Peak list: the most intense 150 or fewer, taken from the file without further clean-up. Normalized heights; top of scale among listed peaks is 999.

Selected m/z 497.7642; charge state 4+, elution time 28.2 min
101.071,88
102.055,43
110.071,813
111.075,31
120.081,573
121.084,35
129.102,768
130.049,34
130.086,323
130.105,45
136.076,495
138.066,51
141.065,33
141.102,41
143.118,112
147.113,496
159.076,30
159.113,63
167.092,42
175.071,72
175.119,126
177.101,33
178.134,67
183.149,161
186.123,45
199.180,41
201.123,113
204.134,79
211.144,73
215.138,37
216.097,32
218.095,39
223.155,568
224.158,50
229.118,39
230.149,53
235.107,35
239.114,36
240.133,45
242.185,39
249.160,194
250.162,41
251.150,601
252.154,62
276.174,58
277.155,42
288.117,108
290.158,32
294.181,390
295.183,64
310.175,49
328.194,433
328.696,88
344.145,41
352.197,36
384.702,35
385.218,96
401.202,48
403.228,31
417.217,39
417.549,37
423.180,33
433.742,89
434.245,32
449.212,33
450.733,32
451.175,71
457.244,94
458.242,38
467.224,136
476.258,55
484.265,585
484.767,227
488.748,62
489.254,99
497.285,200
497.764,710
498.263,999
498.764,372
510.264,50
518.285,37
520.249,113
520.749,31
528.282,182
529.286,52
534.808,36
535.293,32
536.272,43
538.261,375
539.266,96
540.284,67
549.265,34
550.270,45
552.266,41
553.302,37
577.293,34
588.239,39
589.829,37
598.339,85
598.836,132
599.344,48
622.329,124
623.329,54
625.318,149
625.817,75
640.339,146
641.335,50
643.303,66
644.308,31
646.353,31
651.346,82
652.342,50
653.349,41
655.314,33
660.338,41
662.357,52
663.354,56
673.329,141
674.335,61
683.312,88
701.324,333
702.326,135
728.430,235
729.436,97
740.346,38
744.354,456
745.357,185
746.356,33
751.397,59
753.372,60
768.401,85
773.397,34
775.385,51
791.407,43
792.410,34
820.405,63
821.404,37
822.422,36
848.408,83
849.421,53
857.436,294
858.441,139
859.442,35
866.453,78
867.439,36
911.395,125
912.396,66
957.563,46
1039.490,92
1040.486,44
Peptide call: KQAGPASVPLKTEEEFEK (confidence 95%)
Calculated monoisotopic mass: 1987.0262 Da; Precursor mass error: +0.7 ppm; Order taken from the database: K1-A3, P5-A6, P9-L10, T12-E14, E15-E17
Assignments:
m/z 101.071: imm(Q)
m/z 102.055: imm(E)
m/z 120.081: b(2)-H2O++
m/z 129.102: y(1)-H2O+
m/z 130.086: y(1)-NH3+
m/z 130.105: y(1)-H2O+ 13C
m/z 147.113: y(1)+
m/z 240.133: b(2)-NH3+
m/z 277.155: b(6)++
m/z 328.194: b(3)+
m/z 385.218: b(4)+
m/z 417.217: y(10)+++
m/z 417.549: y(10)+++ 13C
m/z 497.764: prec++++
m/z 520.249: y(8)++
m/z 520.749: y(8)++ 13C
m/z 535.293: b(6)-H2O+
m/z 552.266: y(4)+
m/z 553.302: b(6)+
m/z 622.329: b(7)-H2O+
m/z 623.329: b(7)-H2O+ 13C
m/z 625.318: y(10)++
m/z 625.817: y(10)++ 13C
m/z 640.339: b(7)+
m/z 857.436: y(16)-H2O++
m/z 911.395: y(7)+
m/z 912.396: y(7)+ 13C
m/z 1039.490: y(8)+
m/z 1040.486: y(8)+ 13C

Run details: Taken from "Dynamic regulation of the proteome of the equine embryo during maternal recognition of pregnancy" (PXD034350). The biological source of the sample is Equus caballus. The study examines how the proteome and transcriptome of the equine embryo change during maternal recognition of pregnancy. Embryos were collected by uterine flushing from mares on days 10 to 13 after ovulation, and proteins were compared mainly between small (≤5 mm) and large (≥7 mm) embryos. Protease used: trypsin. The instrument was Q Exactive HF, and the fragmentation method was HCD.